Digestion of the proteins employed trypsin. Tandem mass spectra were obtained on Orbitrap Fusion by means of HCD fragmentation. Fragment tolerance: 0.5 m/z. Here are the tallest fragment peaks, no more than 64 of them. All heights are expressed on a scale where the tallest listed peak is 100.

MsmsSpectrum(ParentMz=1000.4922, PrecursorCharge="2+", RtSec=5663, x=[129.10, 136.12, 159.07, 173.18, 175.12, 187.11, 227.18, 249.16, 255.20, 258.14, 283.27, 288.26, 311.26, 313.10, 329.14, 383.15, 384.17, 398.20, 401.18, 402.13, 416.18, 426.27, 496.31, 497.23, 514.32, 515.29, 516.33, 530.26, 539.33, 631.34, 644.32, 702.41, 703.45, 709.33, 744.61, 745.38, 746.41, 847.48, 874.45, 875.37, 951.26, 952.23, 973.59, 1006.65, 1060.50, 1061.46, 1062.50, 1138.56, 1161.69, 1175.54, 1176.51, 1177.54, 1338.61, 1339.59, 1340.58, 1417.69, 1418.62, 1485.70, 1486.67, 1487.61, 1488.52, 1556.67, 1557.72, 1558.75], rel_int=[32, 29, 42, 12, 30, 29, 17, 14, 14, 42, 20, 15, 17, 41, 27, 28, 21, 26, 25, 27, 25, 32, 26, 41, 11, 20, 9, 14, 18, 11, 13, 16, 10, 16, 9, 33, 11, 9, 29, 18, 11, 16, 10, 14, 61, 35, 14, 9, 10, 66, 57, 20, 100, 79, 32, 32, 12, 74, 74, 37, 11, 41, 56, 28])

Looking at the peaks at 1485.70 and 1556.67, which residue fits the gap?
It works out to 70.97, which fits alanine (A) (residue mass 71.04).

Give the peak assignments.
ion	m/z
y(1) +R	175.12
y(2) +I	288.26
y(3) +L	401.18
y(4) +E	530.26
y(5) +T	631.34
y(6) +N	745.38
y(7) +E	874.45
y(8) +W	1060.50
y(9) +D	1175.54
y(10) +Y	1338.61
y(11) +F	1485.70
y(12) +A	1556.67
b(2) +SV	187.11
b(6)	515.29
b(4)-H2O	313.10
b(5)-H2O	426.27
b(6)-H2O	497.23
b(7)-H2O	644.32
a(5)	416.18
immonium Y	136.12
y(6) iso1	746.41
y(7) iso1	875.37
y(8) iso1	1061.46
y(9) iso1	1176.51
y(10) iso1	1339.59
y(11) iso1	1486.67

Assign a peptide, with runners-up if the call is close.
SVSGLAFYDWENTELIR, high

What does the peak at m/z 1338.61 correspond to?
At m/z 1338.61: y(10), corresponding to the last 10 residues (YDWENTELIR), charge 1+.

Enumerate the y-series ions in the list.
y1, y2, y3, y4, y5, y6, y7, y8, y9, y10, y11 and y12.